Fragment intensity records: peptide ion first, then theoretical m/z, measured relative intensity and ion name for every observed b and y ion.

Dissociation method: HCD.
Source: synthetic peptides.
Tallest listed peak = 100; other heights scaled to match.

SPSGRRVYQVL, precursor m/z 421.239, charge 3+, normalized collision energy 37
```
{132.102, 42.1%} y1
{185.092, 10.2%} b2
{231.170, 4.9%} y2
{272.124, 1.2%} b3
{321.178, 13.4%} b6^2
{370.712, 5.5%} b7^2
{452.243, 36.5%} b8^2
{485.247, 1.8%} b5
{516.273, 100.0%} b9^2
{522.292, 1.7%} y4
{539.312, 14.6%} y9^2
{565.807, 1.7%} b10^2
{587.838, 8.7%} y10^2
{903.480, 4.7%} b8
{1031.538, 3.4%} b9
```

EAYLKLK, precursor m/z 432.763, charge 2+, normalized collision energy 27
```
{147.113, 43.9%} y1
{201.087, 29.8%} b2
{251.192, 2.0%} y4^2
{260.197, 55.2%} y2
{332.723, 62.2%} y5^2
{364.150, 9.2%} b3
{368.242, 21.0%} y6^2
{388.292, 96.9%} y3
{477.234, 1.8%} b4
{501.376, 95.3%} y4
{605.329, 1.8%} b5
{664.439, 100.0%} y5
{718.413, 14.6%} b6
{735.476, 18.7%} y6
```

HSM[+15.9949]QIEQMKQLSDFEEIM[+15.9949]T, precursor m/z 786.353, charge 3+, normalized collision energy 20
```
{267.101, 77.6%} y2
{380.185, 12.9%} y3
{613.276, 10.6%} b5
{685.831, 23.5%} b11^2
{729.347, 7.1%} b12^2
{860.395, 17.0%} b14^2
{924.916, 25.7%} b15^2
{989.438, 100.0%} b16^2
{993.463, 7.9%} y16^2
{1001.418, 12.3%} b8
{1045.980, 94.4%} b17^2
{1119.497, 7.8%} b18^2
{1257.571, 4.5%} b10
```

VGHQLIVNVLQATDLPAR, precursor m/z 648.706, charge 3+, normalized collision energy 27
```
{175.119, 4.1%} y1
{294.156, 2.5%} b3
{343.209, 26.9%} y3
{422.215, 1.7%} b4
{431.251, 44.5%} b8^2
{436.235, 6.8%} y8^2
{456.293, 31.2%} y4
{480.785, 57.1%} b9^2
{492.777, 1.7%} y9^2
{535.299, 8.9%} b5
{537.327, 9.6%} b10^2
{571.320, 25.0%} y5
{601.356, 10.2%} b11^2
{636.875, 12.1%} b12^2
{648.383, 31.0%} b6
{672.367, 55.0%} y6
{743.405, 85.7%} y7
{744.912, 1.6%} b14^2
{747.451, 15.6%} b7
{861.494, 54.1%} b8
{871.463, 100.0%} y8
{960.562, 57.8%} b9
{984.547, 27.7%} y9
{1073.647, 19.3%} b10
{1083.616, 1.6%} y10
```

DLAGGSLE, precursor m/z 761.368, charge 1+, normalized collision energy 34
```
{148.060, 26.6%} y1
{229.118, 100.0%} b2
{261.145, 69.1%} y2
{300.155, 48.2%} b3
{348.177, 8.4%} y3
{357.177, 20.5%} b4
{405.198, 5.6%} y4
{414.198, 32.0%} b5
{462.219, 10.2%} y5
{501.230, 35.9%} b6
{533.257, 12.4%} y6
{614.314, 3.9%} b7
```

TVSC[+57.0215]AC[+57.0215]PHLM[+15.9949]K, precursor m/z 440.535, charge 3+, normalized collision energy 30
```
{147.113, 28.6%} y1
{201.123, 48.4%} b2
{272.649, 1.0%} y4^2
{288.155, 1.5%} b3
{294.148, 25.7%} y2
{321.176, 3.7%} y5^2
{401.191, 10.0%} y6^2
{407.232, 23.9%} y3
{436.710, 9.4%} y7^2
{516.725, 24.1%} y8^2
{544.291, 22.6%} y4
{560.241, 41.4%} y9^2
{641.344, 100.0%} y5
{801.375, 30.3%} y6
{872.412, 68.0%} y7
{1032.442, 1.9%} y8
```

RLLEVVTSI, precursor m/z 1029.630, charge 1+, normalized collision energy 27
```
{512.319, 100.0%} b4
{611.388, 39.1%} b5
{710.456, 33.2%} b6
{811.504, 37.3%} b7
{898.536, 68.3%} b8
```

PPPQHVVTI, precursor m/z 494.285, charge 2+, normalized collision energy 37
```
{132.102, 28.3%} y1
{195.113, 7.8%} b2
{233.150, 57.5%} y2
{279.145, 74.1%} b5^2
{328.679, 34.1%} b6^2
{420.224, 36.5%} b4
{557.283, 100.0%} b5
{656.352, 33.1%} b6
{755.420, 7.1%} b7
{890.509, 12.1%} y8
```

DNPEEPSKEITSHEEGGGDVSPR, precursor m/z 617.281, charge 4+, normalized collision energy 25
```
{175.119, 3.1%} y1
{180.106, 5.0%} y3^2
{229.640, 9.1%} y4^2
{230.077, 3.6%} b2
{272.172, 19.7%} y2
{287.153, 3.7%} y5^2
{359.204, 77.4%} y3
{458.272, 33.7%} y4
{513.722, 3.1%} b9^2
{566.608, 6.6%} y16^3
{570.257, 12.4%} y11^2
{570.264, 12.4%} b10^2
{573.299, 11.3%} y5
{595.618, 8.1%} y17^3
{613.773, 12.7%} y12^2
{627.969, 100.0%} y18^3
{630.321, 3.4%} y6
{664.297, 62.0%} y13^2
{664.304, 62.0%} b12^2
{670.984, 12.3%} y19^3
{687.342, 5.6%} y7
{720.839, 19.7%} y14^2
{732.834, 3.6%} b13^2
{744.363, 11.0%} y8
{784.363, 6.4%} y22^3
{785.361, 13.6%} y15^2
{797.355, 3.1%} b14^2
{873.406, 7.3%} y9
{941.451, 15.1%} y18^2
{1002.449, 5.1%} y10
{1004.922, 6.3%} b19^2
```